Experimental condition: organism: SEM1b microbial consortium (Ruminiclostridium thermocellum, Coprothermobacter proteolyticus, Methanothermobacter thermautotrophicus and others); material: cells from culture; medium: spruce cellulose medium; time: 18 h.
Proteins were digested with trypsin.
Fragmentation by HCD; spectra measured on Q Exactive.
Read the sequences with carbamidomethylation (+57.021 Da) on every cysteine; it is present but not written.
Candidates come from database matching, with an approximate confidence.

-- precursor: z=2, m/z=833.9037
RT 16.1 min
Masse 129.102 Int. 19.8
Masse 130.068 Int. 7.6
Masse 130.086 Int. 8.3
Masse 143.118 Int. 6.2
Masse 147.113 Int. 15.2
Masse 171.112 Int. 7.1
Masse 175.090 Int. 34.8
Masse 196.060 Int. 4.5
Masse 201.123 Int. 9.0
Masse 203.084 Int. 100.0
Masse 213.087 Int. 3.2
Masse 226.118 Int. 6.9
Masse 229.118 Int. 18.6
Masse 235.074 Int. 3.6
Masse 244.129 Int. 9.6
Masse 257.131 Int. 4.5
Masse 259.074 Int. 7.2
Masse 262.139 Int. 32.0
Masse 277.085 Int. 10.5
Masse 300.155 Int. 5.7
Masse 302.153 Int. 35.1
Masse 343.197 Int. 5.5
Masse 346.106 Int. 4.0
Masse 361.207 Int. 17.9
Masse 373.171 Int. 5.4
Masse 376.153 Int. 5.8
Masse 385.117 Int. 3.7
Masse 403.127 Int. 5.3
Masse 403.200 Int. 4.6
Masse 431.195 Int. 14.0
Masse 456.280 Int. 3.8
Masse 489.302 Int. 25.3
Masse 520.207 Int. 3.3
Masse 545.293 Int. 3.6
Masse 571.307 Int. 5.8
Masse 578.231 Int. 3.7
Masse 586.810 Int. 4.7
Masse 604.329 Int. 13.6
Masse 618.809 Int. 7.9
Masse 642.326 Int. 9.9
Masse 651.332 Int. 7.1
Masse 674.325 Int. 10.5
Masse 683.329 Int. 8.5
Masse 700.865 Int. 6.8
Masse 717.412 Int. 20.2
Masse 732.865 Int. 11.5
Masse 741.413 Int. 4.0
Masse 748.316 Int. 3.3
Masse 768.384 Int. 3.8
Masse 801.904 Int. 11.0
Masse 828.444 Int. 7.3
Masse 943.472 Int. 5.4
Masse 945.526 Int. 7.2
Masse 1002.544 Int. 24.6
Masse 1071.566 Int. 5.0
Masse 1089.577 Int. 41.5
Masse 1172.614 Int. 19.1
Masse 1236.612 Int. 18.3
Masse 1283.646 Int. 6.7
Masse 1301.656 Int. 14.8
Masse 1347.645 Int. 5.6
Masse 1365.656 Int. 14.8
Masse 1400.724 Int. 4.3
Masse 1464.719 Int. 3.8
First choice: MAVEM(+15.99)SGLDLDKVDK
Probability: 99%
Chemical formula: C69H119N17O26S2
Error: -1.5 ppm
Matched intensity: 89%
Bond coverage: 13 of 14
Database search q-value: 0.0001
Protein's organism: Acetivibrio thermocellus
Neutral mass: 1665.793 Da
Residues whose order the peaks leave open: L8-D9
Peak annotations: 129.102 [y1-H2O] | 130.086 [y1-NH3] | 143.118 [internal AV-CO] | 147.113 [y1] | 171.112 [internal AV] | 175.090 [a2] | 201.123 [internal VE-CO] | 203.084 [b2] | 229.118 [internal VE] | 235.074 [internal M(+15.99)S] | 244.129 [y2-H2O] | 259.074 [internal EM(+15.99)-H2O] | 262.139 [y2] | 277.085 [internal EM(+15.99)] | 300.155 [internal AVE] | 302.153 [b3] | 343.197 [y3-H2O] | 361.207 [y3] | 373.171 [internal SGLD] | 376.153 [internal VEM(+15.99)] | 403.200 [a4] | 431.195 [b4] | 456.280 [internal LDKV] | 489.302 [y4] | 545.293 [y10(2+)] | 578.231 [b5] | 586.810 [y11-CH4SO(2+)] | 604.329 [y5] | 618.809 [y11(2+)] | 651.332 [y12-CH4SO(2+)] | 674.325 [y12-H2O(2+)] | 683.329 [y12(2+)] | 700.865 [y13-CH4SO(2+)] | 717.412 [y6] | 732.865 [y13(2+)] | 768.384 [y14(2+)] | 801.904 [parent-CH4SO(2+)] | 945.526 [y8] | 1002.544 [y9] | 1071.566 [y10-H2O] | 1089.577 [y10] | 1172.614 [y11-CH4SO] | 1236.612 [y11] | 1301.656 [y12-CH4SO] | 1347.645 [y12-H2O] | 1365.656 [y12] | 1400.724 [y13-CH4SO] | 1464.719 [y13]